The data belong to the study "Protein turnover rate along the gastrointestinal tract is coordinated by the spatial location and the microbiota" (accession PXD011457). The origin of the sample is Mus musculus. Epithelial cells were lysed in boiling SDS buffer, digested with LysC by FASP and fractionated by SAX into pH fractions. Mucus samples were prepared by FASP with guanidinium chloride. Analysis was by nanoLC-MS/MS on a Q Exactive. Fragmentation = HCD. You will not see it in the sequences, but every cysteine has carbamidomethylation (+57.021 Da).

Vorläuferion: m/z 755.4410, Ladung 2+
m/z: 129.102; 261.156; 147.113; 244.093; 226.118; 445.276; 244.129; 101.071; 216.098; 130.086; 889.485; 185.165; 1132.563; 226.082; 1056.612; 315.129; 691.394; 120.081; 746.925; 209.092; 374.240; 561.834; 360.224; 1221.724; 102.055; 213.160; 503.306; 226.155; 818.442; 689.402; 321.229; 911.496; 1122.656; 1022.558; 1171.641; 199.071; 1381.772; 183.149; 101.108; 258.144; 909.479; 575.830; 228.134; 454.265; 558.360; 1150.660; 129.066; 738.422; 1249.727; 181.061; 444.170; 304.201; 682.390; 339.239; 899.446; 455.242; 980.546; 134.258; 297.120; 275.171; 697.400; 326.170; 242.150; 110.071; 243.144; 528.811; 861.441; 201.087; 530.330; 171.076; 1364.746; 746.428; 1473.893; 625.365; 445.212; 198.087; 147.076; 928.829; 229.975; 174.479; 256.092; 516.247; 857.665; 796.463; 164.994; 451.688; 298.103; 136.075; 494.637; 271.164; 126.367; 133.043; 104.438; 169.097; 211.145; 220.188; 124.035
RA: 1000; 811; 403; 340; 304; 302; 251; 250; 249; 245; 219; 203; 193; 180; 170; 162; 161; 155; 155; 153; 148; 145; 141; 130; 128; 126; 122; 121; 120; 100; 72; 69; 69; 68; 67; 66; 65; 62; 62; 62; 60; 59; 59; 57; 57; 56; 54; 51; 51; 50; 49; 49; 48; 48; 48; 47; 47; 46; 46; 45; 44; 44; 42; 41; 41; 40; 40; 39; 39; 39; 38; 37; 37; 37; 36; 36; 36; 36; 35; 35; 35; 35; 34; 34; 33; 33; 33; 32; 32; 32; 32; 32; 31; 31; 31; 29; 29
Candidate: KPIDQRLEGIVNK - firm, 99%
Theoretical neutral mass: 1508.8675 Da; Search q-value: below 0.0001; Protein match: 26S proteasome non-ATPase regulatory subunit 1 (Psmd1, Q3TXS7); Residues: 124-136; Protein's organism: Mus musculus; Order not fixed by the main ion series: Q5-R6, L7-E8, G9-I10
Peak identities: imm(Q) 101.071 | a1 101.108 | imm(E) 102.055 | y1-H2O 129.102 | y1-NH3 130.086 | y1 147.113 | b2 226.155 | y2-H2O 243.144 | y2-NH3 244.129 | y2 261.156 | b3-H2O 321.229 | int(PID) 326.170 | b3 339.239 | y3 360.224 | b4 454.265 | y9²⁺ 528.811 | y5 530.330 | b10²⁺ 575.830 | b11²⁺ 625.365 | b12²⁺ 682.390 | y12²⁺ 691.394 | b6 738.422 | precursor-H2O²⁺ 746.428 | precursor-NH3²⁺ 746.925 | b8 980.546 | y9 1056.612 | a10 1122.656 | b10 1150.660 | y10 1171.641 | a11 1221.724 | b11 1249.727 | y12-NH3 1364.746 | y12 1381.772